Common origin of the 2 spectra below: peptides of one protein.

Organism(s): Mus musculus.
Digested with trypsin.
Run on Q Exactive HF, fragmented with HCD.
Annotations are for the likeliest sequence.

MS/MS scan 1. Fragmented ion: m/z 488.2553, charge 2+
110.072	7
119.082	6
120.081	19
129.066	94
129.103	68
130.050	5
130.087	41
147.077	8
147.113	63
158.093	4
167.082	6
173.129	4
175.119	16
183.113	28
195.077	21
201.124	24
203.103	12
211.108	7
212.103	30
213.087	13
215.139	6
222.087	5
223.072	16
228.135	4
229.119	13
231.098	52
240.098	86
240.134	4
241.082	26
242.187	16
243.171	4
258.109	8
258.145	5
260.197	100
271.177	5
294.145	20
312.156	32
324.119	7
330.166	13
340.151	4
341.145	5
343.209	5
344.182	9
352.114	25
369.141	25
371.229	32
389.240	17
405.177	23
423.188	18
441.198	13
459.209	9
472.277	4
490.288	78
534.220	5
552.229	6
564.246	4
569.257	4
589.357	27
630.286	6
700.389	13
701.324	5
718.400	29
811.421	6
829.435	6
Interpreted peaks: y2+ 260.197, b2-H2O+ 240.098, y4+ 490.288, y1-H2O+ 129.103, y1+ 147.113, internal-TE 231.098, y1-NH3+ 130.087, internal-EVT-H2O 312.156, y3-H2O+ 371.229, y6+ 718.400, internal-VT-H2O 183.113, y5+ 589.357, b2-NH3+ 241.082, b3-H2O+ 369.141, internal-VT 201.124, y3+ 389.240, y2-H2O+ 242.187, internal-EVT 330.166, internal-EV 229.119, internal-TE-H2O 213.087, y6-H2O+ 700.389, internal-TE-CO 203.103, internal-TEL 344.182, internal-EVTE 459.209, b2+ 258.109, internal-EV-H2O 211.108, y7-NH3+ 829.435, internal-VT-CO 173.129, b5-H2O+ 569.257, y4-H2O+ 472.277, y2-NH3+ 243.171
Matches:
1. EQEVTELK (confidence 99%)

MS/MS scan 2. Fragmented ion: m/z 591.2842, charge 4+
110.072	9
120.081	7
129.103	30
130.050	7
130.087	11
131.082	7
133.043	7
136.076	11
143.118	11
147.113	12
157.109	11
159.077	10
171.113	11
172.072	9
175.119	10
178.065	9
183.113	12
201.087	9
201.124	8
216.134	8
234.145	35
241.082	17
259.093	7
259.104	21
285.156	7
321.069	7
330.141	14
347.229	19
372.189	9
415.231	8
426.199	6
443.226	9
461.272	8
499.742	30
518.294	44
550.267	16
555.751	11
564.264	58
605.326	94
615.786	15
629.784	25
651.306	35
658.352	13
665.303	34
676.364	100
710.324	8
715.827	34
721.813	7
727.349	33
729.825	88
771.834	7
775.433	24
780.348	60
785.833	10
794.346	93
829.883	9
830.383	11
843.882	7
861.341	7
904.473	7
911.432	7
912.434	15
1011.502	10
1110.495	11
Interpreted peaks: y7+ 676.364, y6+ 605.326, b13++ 794.346, b12++ 729.825, b9++ 564.264, y5+ 518.294, y2+ 234.145, b11++ 665.303, b6+ 727.349, b8++ 499.742, y1-H2O+ 129.103, b10++ 629.784, y8+ 775.433, internal-SGN 259.104, y3+ 347.229, internal-EE-H2O 241.082, internal-ASGN 330.141, y7-H2O+ 658.352, y1+ 147.113, internal-LS-H2O 183.113, b9-NH3+ 1110.495, y1-NH3+ 130.087, internal-VA-CO 143.118, b9-NH3++ 555.751, internal-VA 171.113, internal-AS 159.077, b13-NH3++ 785.833, internal-GN 172.072, internal-SGNL 372.189, internal-AE 201.087, y2-H2O+ 216.134, internal-LS 201.124, b19+++ 710.324, y4+ 461.272, internal-EE 259.093, y9+ 904.473, internal-AS-CO 131.082, internal-GNL 285.156, b14++ 843.882
Matches:
1. RQAQQDRDEMAEEVASGNLSK (confidence 99%)

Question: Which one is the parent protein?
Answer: Myosin-14 (Myh14, Q6URW6).